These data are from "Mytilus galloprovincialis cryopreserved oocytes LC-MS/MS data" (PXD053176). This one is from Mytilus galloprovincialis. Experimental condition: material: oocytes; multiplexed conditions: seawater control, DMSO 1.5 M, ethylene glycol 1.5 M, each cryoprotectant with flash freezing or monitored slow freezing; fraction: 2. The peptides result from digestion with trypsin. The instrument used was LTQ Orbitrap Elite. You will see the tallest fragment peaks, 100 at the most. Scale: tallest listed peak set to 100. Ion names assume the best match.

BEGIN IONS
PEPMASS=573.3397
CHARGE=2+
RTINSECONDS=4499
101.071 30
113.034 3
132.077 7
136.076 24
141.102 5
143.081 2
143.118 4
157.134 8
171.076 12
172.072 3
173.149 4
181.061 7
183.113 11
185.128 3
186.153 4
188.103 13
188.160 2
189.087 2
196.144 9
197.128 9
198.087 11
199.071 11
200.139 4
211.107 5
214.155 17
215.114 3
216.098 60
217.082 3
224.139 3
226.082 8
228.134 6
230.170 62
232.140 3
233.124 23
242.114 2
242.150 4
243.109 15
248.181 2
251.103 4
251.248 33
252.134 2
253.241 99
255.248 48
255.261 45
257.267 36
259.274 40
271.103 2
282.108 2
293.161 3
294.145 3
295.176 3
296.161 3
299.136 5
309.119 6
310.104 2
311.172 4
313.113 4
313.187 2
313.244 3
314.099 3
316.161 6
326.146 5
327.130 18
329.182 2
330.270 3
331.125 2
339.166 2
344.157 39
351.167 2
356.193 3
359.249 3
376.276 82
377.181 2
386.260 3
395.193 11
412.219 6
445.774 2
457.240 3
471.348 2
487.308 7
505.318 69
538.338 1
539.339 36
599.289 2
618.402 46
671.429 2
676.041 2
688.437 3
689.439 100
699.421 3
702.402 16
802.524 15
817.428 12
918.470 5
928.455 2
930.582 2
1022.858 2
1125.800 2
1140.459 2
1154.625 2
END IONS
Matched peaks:
ion	m/z
imm. Q	101.071
a(2)	188.103
b(2)-H2O	198.087
b(2)-NH3	199.071
b(2)	216.098
cleaved tag	230.170
internal QIA	313.187
a(3)	316.161
b(3)-H2O	326.146
b(3)-NH3	327.130
b(3)	344.157
internal NQI	356.193
y(1)-NH3	359.249
y(1)	376.276
b(4)	457.240
y(2)-H2O	487.308
y(2)	505.318
y(3)	618.402
y(4)-H2O	671.429
y(4)	689.439
y(5)	802.524
y(6)	930.582
Proposed sequence: TNQIAIEK[TMT6plex], probability 0.99
PTMs: a TMT 6/10/11-plex tag on K8; Calculated mass: 1144.6655 Da; Mass error: -0.6 ppm; Intensity explained: 46%; Backbone bonds with an ion: 6 of 7; From protein: DUF4773 domain-containing protein (MGAL_10B080228, A0A8B6C8C8); Taxon: Mytilus galloprovincialis; Neutral mass: 1144.665 Da